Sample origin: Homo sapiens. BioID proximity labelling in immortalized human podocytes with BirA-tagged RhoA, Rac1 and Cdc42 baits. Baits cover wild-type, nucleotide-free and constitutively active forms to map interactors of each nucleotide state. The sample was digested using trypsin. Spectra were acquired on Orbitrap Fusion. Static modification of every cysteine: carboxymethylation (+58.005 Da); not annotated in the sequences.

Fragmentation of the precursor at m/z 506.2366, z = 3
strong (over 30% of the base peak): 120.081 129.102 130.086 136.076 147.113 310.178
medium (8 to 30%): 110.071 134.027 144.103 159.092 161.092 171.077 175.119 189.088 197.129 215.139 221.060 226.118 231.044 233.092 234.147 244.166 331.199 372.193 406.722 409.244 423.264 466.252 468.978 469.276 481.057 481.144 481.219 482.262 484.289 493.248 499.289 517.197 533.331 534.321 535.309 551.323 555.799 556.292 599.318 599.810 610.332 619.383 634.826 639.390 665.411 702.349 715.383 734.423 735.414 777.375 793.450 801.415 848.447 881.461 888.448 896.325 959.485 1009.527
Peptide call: CSASTTDLRVDYK (confidence 99%)
Bond coverage: 7 of 12
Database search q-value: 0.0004
Source protein: F-BAR domain only protein 2 (FCHO2, Q0JRZ9)
Residues: 679-691
Measured neutral mass: 1515.688 Da
Marked peaks: 147.113 y(1); 310.178 y(2); 793.450 y(6); 1009.527 y(8); 555.799 y(9)^2; 599.318 y(10)^2; 634.826 y(11)^2; 129.102 y(1)-H2O; 130.086 y(1)-NH3; 231.044 b(2)-H2O; 134.027 a(1); 221.060 a(2); 484.289 internal DLRV; 136.076 immonium Y